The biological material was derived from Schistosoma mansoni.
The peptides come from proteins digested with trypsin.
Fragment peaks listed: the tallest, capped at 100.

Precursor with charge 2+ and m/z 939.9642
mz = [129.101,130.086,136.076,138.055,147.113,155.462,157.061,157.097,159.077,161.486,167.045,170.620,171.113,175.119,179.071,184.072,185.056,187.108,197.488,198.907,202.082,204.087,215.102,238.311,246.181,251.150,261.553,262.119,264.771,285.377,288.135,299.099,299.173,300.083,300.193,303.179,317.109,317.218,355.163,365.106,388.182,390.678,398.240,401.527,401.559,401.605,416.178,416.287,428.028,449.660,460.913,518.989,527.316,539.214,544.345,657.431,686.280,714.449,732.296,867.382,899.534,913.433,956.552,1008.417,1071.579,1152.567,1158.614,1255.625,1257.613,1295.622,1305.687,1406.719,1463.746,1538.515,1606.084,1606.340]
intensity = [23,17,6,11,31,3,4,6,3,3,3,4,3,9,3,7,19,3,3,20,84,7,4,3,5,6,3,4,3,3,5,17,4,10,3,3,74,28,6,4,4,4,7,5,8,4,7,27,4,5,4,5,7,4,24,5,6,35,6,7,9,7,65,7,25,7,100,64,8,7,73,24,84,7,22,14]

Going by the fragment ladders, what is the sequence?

Taking the precursor at m/z 939.9642 with its charge of 2+, we get a neutral mass of 1877.914 Da.

From the C-terminus, the y series, with water plus one proton (19.018) as its origin:
y1 147.113: +128.095 = K
y2 246.181: +99.068 = V
y3 317.218: +71.037 = A
y4 416.287: +99.069 = V
y5 544.345: +128.058 = Q
y6 657.431: +113.086 = L/I
y7 714.449: +57.018 = G
y9 899.534: +185.085 = a mass that would fit A + N, or G + Q
y10 956.552: +57.018 = G
y11 1071.579: +115.027 = D
y12 1158.614: +87.035 = S
y13 1305.687: +147.073 = F
y14 1406.719: +101.032 = T
y15 1463.746: +57.027 = G
The last y ion falls 415.18 short of MH+, which corresponds to a gap (residues unknown)

Starting from a proton (1.007), the b series reads from the N-terminus:
b2 202.082: +201.075 = a mass that would fit N + S
b3 317.109: +115.027 = D
b4 416.178: +99.069 = V

These steps get as far as [gap 201.075]DVGTFSDG[gap 185.085]GLQVAVK, leaving the gaps open. L stands for leucine or isoleucine, which have the same mass.

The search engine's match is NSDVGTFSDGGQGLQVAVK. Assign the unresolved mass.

201.075 Da is NS, whose residues add up to 201.075.
185.085 Da is GQ, whose residues add up to 185.080.
The whole peptide comes to 1877.912 Da, against 1877.914 measured.

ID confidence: 99%
Peak annotations: 129.10 = y1-H2O; 130.09 = y1-NH3; 147.11 = y1; 157.10 = internal VG; 159.08 = internal GT; 171.11 = internal GL; 184.07 = b2-H2O; 185.06 = b2-NH3; 187.11 = internal DV-CO; 202.08 = b2; 215.10 = internal DV; 246.18 = y2; 299.10 = b3-H2O; 299.17 = internal QGL; 300.08 = b3-NH3; 300.19 = y3-NH3; 317.11 = b3; 317.22 = y3; 388.18 = a4; 398.24 = internal GLQV; 416.18 = b4; 416.29 = y4; 527.32 = y5-NH3; 544.35 = y5; 657.43 = y6; 714.45 = y7; 899.53 = y9; 956.55 = y10; 1071.58 = y11; 1158.61 = y12; 1305.69 = y13; 1406.72 = y14; 1463.75 = y15